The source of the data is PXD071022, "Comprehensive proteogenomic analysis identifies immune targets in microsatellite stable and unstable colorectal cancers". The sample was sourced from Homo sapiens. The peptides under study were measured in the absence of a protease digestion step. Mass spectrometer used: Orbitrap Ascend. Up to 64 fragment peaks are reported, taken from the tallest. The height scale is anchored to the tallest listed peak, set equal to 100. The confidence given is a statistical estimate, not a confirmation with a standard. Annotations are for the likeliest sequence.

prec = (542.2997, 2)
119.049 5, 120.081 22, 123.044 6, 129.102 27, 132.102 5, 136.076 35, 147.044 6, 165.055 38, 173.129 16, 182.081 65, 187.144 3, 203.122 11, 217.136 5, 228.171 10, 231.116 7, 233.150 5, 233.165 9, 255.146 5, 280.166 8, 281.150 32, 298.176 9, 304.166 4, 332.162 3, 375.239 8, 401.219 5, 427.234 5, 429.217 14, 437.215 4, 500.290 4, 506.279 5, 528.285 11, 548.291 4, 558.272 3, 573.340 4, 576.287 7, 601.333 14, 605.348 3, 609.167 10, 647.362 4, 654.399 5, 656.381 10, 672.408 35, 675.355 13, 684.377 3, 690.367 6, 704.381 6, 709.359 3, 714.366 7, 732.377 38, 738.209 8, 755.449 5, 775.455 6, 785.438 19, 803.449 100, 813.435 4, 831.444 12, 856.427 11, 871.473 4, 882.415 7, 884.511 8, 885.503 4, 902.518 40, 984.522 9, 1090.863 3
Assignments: y1 182.081, y2 281.150, y6 709.359, y7 856.427, y8 984.522, b2 228.171, b3 375.239, b5++ 280.166, b6 672.408, b7 803.449, b8 902.518, b6-H2O 654.399, b7-H2O 785.438, b8-H2O 884.511, a7 775.455, internal MV-CO 203.122, internal MV 231.116, internal PSI 298.176, internal FPS 332.162, internal PSIM 429.217, internal PSIMV 528.285, imm(F) 120.081, imm(Y) 136.076
Peptide: VKFPSIMVY, 0.99
Modifications: none; Molecular formula: C53H82N10O12S; Monoisotopic mass: 1082.5834 Da; Share of listed intensity explained: 58%; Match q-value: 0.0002; Protein: Protein sel-1 homolog 3 (SEL1L3, Q68CR1); Residues: 148-156; Species: Homo sapiens; Order not fixed by the main ion series: P4-S5